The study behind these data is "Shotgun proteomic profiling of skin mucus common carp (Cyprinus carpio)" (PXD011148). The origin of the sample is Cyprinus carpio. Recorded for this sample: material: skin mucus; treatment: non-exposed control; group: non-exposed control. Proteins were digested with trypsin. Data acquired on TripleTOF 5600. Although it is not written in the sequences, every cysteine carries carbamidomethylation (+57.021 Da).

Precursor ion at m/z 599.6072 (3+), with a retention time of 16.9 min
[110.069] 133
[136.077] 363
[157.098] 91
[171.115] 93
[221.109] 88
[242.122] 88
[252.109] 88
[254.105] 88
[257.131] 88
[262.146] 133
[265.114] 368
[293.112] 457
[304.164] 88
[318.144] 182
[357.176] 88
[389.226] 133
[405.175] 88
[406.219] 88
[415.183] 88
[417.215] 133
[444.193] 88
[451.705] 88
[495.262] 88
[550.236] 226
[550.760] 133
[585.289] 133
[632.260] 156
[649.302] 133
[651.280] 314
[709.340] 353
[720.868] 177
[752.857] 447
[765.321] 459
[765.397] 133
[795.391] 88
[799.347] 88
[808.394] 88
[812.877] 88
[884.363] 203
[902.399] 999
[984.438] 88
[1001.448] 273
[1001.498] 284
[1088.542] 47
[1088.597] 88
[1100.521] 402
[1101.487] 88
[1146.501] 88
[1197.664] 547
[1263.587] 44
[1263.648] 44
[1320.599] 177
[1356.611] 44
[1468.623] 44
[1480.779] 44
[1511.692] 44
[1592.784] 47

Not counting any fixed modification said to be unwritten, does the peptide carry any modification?
No.

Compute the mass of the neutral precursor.
From (m/z − 1.00728) × 3 we get 1795.800 Da.

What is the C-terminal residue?
R, that is, arginine.

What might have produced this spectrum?
YESPGYVVHNTCQSR, 99%

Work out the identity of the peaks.
262.146  y2 +SR
550.236  y4 +CQ
651.280  y5 +T
765.321  y6 +N
902.399  y7 +H
451.705  y7++
1001.448  y8 +V
1100.521  y9 +V
550.760  y9++
1263.587  y10 +Y
1320.599  y11 +G
709.340  y12++ +P
752.857  y13++ +S
293.112  b2 +YE
1146.501  b10
884.363  y7-H2O
984.438  y8-NH3
265.114  a2
252.109  int(HN)
318.144  int(PGY)
405.175  int(SPGY)
110.069  immonium H
136.077  immonium Y